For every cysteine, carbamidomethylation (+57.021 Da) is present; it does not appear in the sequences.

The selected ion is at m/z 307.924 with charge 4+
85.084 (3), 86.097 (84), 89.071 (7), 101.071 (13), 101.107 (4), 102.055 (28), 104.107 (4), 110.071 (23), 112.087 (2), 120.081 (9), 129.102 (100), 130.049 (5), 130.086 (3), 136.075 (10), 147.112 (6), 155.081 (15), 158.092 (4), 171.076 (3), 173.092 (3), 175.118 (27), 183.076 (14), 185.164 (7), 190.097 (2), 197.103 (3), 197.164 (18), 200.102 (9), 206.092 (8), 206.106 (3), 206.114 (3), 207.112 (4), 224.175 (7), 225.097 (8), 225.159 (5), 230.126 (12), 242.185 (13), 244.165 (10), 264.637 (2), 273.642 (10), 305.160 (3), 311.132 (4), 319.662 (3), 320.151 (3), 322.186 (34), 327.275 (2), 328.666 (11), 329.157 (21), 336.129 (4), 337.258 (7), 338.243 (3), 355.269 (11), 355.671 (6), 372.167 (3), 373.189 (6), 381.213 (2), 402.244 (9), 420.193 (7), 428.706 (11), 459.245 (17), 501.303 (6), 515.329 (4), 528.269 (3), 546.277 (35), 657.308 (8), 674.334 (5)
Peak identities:
  175.118 y1
  322.186 y2
  459.245 y3
  230.126 y3++
  546.277 y4
  273.642 y4++
  674.334 y5
  373.189 y6++
  242.185 b2
  355.269 b3
  158.092 y1-NH3
  305.160 y2-NH3
  528.269 y4-H2O
  264.637 y4-H2O++
  657.308 y5-NH3
  328.666 y5-H2O++
  329.157 y5-NH3++
  428.706 y7-H2O++
  224.175 b2-H2O
  225.159 b2-NH3
  337.258 b3-H2O
  338.243 b3-NH3
  101.107 a1
  327.275 a3
  197.103 int SH-CO
  200.102 int AQ
  225.097 int SH
  372.167 int SHF
  86.097 Imm-L/I
  101.071 Imm-Q
  102.055 Imm-E
  110.071 Imm-H
  112.087 Imm-R-NH3
  120.081 Imm-F
Peptide call: KLLEAQSHFR
Chance of being right: 99%
Not ruled out: n/a
Modifications: none
Molecular formula: C55H89N17O15
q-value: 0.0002
Protein match: Spectrin alpha chain, non-erythrocytic 1 (Sptan1, P16546)
Organism: Mus musculus
Order taken from the database: K1-L2

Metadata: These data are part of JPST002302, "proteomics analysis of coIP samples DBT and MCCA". The sample analysed here came from Mus musculus. enzyme=trypsin. MS/MS on Q Exactive, fragmentation by HCD.